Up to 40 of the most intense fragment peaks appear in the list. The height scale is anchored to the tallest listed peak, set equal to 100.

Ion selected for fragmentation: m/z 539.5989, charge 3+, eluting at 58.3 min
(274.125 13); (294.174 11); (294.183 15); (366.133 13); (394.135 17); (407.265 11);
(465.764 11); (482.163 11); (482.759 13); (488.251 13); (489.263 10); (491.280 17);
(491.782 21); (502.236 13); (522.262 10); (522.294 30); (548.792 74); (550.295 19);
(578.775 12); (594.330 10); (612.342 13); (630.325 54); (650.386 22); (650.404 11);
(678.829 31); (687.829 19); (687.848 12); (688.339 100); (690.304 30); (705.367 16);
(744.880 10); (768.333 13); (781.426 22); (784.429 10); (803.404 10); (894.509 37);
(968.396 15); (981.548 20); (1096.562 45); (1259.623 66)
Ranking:
1. ELDYDSLMKDIFK	0.99
PTMs: none; Share of listed intensity explained: 57%; Backbone bonds with an ion: 10 of 12; Neutral mass: 1615.775 Da; Residues the ladder does not order: E1-L2, F12-K13
Peak assignments:
(274.125 13) "?"; (294.174 11) "?"; (294.183 15) "y2"; (366.133 13) "?"; (394.135 17) "?"; (407.265 11) "y3";
(465.764 11) "?"; (482.163 11) "?"; (482.759 13) "y8-NH3 2+"; (488.251 13) "internal LMKD"; (489.263 10) "?"; (491.280 17) "y8 2+";
(491.782 21) "y8 2+ isotope"; (502.236 13) "?"; (522.262 10) "?"; (522.294 30) "y4"; (548.792 74) "y9 2+"; (550.295 19) "?";
(578.775 12) "?"; (594.330 10) "?"; (612.342 13) "?"; (630.325 54) "y10 2+"; (650.386 22) "y5"; (650.404 11) "?";
(678.829 31) "y11-H2O 2+"; (687.829 19) "y11 2+"; (687.848 12) "?"; (688.339 100) "?"; (690.304 30) "?"; (705.367 16) "?";
(744.880 10) "?"; (768.333 13) "?"; (781.426 22) "y6"; (784.429 10) "?"; (803.404 10) "?"; (894.509 37) "y7";
(968.396 15) "?"; (981.548 20) "y8"; (1096.562 45) "y9"; (1259.623 66) "y10"

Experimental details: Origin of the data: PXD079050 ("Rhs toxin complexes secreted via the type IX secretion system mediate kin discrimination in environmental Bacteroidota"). Source species: Chryseobacterium nematophagum. Proteolytic enzyme: trypsin. Instrument for these spectra: timsTOF HT.